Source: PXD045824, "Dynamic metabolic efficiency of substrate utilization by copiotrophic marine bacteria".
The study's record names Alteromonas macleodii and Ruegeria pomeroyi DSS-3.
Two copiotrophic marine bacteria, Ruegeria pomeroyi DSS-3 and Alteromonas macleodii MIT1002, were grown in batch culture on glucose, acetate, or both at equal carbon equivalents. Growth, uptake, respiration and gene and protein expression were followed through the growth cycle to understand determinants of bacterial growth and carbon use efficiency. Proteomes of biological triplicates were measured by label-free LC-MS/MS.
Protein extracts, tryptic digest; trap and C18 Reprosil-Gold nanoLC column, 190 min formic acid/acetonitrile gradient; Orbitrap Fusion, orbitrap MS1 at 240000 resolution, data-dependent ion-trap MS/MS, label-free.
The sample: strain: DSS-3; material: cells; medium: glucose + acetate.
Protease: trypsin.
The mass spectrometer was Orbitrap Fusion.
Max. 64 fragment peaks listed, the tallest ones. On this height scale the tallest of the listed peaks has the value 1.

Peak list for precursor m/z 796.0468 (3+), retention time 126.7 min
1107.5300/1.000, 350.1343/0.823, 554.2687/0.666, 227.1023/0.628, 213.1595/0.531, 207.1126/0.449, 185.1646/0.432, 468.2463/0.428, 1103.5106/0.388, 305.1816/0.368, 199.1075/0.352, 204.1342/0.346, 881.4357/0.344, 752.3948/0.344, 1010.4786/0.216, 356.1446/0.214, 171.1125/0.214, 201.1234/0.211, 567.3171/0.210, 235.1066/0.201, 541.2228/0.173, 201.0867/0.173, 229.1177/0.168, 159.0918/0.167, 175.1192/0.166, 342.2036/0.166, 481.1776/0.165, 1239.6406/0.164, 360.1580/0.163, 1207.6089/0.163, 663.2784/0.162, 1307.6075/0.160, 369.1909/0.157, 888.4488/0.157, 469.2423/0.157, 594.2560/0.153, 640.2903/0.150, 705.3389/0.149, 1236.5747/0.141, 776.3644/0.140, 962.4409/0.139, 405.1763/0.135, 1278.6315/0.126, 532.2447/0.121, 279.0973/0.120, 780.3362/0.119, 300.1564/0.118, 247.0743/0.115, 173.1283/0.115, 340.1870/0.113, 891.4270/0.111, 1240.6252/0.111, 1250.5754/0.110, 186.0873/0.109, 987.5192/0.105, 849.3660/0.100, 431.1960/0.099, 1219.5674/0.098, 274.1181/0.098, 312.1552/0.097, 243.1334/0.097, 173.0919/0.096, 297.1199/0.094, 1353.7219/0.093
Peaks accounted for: 204.13 y(2), 305.18 y(3), 468.25 y(4), 567.32 y(5), 752.39 y(7), 881.44 y(8), 1010.48 y(9), 1107.53 y(10), 554.27 y(10)²⁺, 1236.57 y(11), 1307.61 y(12), 235.11 b(2), 350.13 b(3), 481.18 b(4), 594.26 b(5), 780.34 b(6), 849.37 b(7)-H2O, 962.44 b(8)-H2O, 207.11 a(2), 171.11 internal-VA, 173.09 internal-AE-CO, 173.13 internal-SI-CO, 185.16 internal-IV-CO, 186.09 internal-GQ, 199.11 internal-EP-CO, 201.09 internal-AE, 201.12 internal-SI, 213.16 internal-IV, 227.10 internal-EP, 247.07 internal-DM, 274.12 internal-WS, 279.10 internal-YD, 300.16 internal-VAE, 356.14 internal-EPE, 360.16 internal-DMI, 541.22 internal-PEEGQ, 640.29 internal-PEEGQV, 159.09 W immonium
Top candidate: AYDMIWSIVAEPEEGQVYTGK
Est. probability: 99%
Modified residues: none
Monoisotopic mass: 2385.1199 Da
Precursor error: -0.5 ppm
Bonds covered: 15 of 20
Protein: Polyribonucleotide nucleotidyltransferase (pnp, Q5LN23)
Location: 611-631
Observed mass: 2385.119 Da